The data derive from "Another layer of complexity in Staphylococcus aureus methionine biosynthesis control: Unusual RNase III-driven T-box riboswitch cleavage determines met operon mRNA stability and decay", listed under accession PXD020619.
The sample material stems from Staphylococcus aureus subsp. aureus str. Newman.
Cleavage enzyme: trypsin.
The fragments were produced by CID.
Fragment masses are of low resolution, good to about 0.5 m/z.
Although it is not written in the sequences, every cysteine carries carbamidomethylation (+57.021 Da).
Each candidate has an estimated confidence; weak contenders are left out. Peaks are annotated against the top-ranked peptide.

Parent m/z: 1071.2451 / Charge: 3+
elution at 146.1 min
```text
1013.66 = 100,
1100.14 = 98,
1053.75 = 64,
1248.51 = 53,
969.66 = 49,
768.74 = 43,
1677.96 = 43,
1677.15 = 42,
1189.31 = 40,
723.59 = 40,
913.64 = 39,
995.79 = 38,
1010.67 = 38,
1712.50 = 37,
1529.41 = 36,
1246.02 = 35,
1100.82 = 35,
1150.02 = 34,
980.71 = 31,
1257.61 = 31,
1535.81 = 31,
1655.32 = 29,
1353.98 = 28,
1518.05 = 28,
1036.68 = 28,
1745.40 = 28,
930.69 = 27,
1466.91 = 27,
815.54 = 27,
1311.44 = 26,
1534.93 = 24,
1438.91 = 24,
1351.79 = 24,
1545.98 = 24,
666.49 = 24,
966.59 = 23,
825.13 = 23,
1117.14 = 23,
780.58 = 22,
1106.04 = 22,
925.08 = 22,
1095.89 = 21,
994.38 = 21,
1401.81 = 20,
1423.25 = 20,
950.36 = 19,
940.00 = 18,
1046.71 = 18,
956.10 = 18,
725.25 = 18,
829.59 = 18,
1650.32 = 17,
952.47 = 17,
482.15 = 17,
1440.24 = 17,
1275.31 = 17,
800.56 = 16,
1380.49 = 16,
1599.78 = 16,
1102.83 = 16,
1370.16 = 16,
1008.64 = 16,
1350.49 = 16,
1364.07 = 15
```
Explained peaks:
666.49  y5+
723.59  y6+
1008.64  y9+
1438.91  y13+
1535.81  y14+
768.74  y14++
825.13  y15++
1100.14  y20++
1150.02  y21++
800.56  b8+
1013.66  b10+
1353.98  b13+
1677.15  b16+
1102.83  b21++
1529.41  b29++
1518.05  y14-H2O+
1545.98  b15-H2O+
1677.96  b16+ 13C
ID: ITQGTEGLNVPNEPIIPFIIGDGIGPDIWK[Label:13C(6)15N(2)]
Estimated confidence: 90%
Alternatives: none in contention
Elemental formula: C142[13C]6H231N33[15N]2O44 | Monoisotopic mass: 3210.7056 Da | Precursor mass error: +2.4 ppm | Intensity explained: 36% | Backbone bonds with an ion: 11 of 29 | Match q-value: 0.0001 | Protein match: Isocitrate dehydrogenase [NADP] (icd, P65099) | Species: Staphylococcus aureus | Observed mass: 3210.713 Da | Order not shown by the fragments: I1-L8, P11-E13, P14-I15, F18-G21, D22-I24, P26-W29